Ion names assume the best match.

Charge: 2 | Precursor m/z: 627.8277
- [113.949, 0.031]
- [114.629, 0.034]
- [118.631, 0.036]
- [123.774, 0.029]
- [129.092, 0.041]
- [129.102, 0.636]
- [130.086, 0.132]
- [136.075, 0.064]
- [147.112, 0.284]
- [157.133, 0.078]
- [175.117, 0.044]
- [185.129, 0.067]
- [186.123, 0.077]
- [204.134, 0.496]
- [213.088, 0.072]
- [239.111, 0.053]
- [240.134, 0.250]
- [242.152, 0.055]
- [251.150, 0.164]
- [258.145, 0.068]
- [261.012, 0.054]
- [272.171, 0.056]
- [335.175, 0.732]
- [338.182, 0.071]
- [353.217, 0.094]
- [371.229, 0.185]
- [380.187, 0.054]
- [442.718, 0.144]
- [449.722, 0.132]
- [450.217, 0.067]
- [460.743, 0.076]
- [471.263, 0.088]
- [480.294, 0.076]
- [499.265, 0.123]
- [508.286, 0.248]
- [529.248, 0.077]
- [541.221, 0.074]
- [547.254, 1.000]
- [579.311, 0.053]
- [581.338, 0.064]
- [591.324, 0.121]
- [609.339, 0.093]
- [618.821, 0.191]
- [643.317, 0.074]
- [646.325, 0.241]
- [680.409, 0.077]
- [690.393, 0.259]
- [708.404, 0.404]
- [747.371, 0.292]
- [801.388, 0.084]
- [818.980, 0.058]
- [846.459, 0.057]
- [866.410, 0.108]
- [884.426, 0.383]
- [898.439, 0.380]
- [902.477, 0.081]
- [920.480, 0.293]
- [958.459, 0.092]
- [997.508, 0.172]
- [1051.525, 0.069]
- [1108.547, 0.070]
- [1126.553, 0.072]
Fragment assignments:
129.102,y1-H2O
130.086,y1-NH3
147.112,y1
186.123,y2-H2O
204.134,y2
213.088,internal PD
240.134,b2-H2O
251.150,internal IH
258.145,b2
335.175,y3
338.182,internal HTV
353.217,b3-H2O
371.229,b3
442.718,y8++
460.743,b8++
480.294,a4
499.265,y9++
508.286,b4
529.248,y5-H2O
547.254,y5
581.338,a5
591.324,b5-H2O
609.339,b5
618.821,prec-H2O++
646.325,y6
680.409,a6
690.393,b6-H2O
708.404,b6
747.371,y7
866.410,y8-H2O
884.426,y8
902.477,b8-H2O
920.480,b8
997.508,y9
1051.525,b9
1108.547,b10
1126.553,y10
Hits:
1. KEIHTVPDMGK 0.99
Mods: none | Precursor mass error: -2.4 ppm | Explained intensity: 81% | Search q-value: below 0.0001 | Source protein: Serine/threonine-protein phosphatase 2A activator (PTPA, Q15257) | Location: 28-38 | Taxon: Homo sapiens | Observed mass: 1253.641 Da

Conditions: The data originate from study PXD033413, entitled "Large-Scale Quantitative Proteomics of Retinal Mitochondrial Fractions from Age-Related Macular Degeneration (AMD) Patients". The sample was prepared from Homo sapiens. Enzyme: trypsin. What were the spectra measured on? Orbitrap Fusion Lumos.